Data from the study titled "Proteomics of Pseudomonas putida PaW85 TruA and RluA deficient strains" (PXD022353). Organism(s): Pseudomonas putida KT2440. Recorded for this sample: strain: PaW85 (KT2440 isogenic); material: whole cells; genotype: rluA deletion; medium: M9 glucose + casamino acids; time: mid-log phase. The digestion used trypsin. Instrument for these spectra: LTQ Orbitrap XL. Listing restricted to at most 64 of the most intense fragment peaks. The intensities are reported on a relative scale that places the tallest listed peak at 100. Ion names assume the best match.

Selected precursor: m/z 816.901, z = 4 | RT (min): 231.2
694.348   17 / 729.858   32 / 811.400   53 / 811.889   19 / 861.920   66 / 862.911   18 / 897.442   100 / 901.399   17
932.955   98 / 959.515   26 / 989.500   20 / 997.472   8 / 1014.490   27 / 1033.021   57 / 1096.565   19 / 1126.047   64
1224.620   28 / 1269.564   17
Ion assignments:
| m/z | ion |
|---|---|
| 694.35 | y12++ |
| 729.86 | y13++ |
| 811.40 | y14++ |
| 861.92 | y15++ |
| 897.44 | y16++ |
| 901.40 | b10 |
| 932.96 | y17++ |
| 959.52 | y8 |
| 989.50 | y18++ |
| 997.47 | b11-NH3 |
| 1014.49 | b11 |
| 1033.02 | y19++ |
| 1096.57 | y9 |
| 1126.05 | y20++ |
| 1224.62 | y11 |
| 1269.56 | b13-H2O |
Putative peptide: AAGLNGDSNTIWSLAATYAYGAHSFTLAHQR (low); AAGLNGDSNTIWSLAATYAYGAHSFTIAHQR (low)
Mass alone cannot separate the I and L versions.